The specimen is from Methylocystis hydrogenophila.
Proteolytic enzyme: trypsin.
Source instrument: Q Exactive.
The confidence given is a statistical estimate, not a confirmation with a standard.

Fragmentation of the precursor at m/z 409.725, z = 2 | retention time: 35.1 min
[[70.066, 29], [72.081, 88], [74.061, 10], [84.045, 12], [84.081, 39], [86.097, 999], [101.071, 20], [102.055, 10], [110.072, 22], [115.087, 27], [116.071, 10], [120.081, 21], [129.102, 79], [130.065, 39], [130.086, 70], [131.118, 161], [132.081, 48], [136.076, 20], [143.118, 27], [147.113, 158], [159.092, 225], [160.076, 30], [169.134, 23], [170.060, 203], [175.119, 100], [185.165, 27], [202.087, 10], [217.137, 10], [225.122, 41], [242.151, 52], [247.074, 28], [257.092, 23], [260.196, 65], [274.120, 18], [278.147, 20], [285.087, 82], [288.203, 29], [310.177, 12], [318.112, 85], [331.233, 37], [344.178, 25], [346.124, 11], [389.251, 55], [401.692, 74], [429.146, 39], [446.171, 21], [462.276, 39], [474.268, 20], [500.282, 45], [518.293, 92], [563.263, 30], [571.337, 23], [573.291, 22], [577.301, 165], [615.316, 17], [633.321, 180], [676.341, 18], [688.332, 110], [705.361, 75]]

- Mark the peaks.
  147.113 -> y(1); 260.196 -> y(2); 331.233 -> y(3); 462.276 -> y(4); 577.301 -> y(5); 705.361 -> y(6); 242.151 -> b(2); 129.102 -> y(1)-H2O; 130.086 -> y(1)-NH3; 688.332 -> y(6)-NH3; 344.178 -> y(6)-H2O++; 225.122 -> b(2)-NH3; 247.074 -> internal DM; 318.112 -> internal DMA; 446.171 -> internal QDMA; 84.045 -> imm. Q-NH3; 84.081 -> imm. K-NH3; 86.097 -> imm. L/I; 101.071 -> imm. Q

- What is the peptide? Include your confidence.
  LQDMALK (0.99)